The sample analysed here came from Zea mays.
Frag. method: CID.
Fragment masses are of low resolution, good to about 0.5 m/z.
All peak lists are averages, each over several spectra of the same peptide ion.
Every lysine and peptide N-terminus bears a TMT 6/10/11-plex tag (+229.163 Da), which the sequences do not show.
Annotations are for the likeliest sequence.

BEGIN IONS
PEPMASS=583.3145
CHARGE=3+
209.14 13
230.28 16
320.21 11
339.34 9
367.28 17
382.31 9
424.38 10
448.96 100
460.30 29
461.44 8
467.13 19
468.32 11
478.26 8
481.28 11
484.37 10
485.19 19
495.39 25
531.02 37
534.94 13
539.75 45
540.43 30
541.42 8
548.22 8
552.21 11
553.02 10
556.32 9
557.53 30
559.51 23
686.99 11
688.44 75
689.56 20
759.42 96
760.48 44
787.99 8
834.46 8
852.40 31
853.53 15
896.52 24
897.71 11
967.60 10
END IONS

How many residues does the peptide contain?
14 residues in total.

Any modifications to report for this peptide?
The answer is no.

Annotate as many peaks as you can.
a1	339.34
b1	367.28
y8 2+	448.96
y4	460.30
y4 isotope	461.44
y9 2+	484.37
b7 2+	495.39
b8 2+	531.02
y10 2+	534.94
y5	559.51
y6	688.44
y6 isotope	689.56
y7	759.42
y7 isotope	760.48
b6-H2O	834.46
b6	852.40
b6 isotope	853.53
y8	896.52
y8 isotope	897.71
y9	967.60

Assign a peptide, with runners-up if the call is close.
HTDPTAHAEVTAIR (prob. 99%)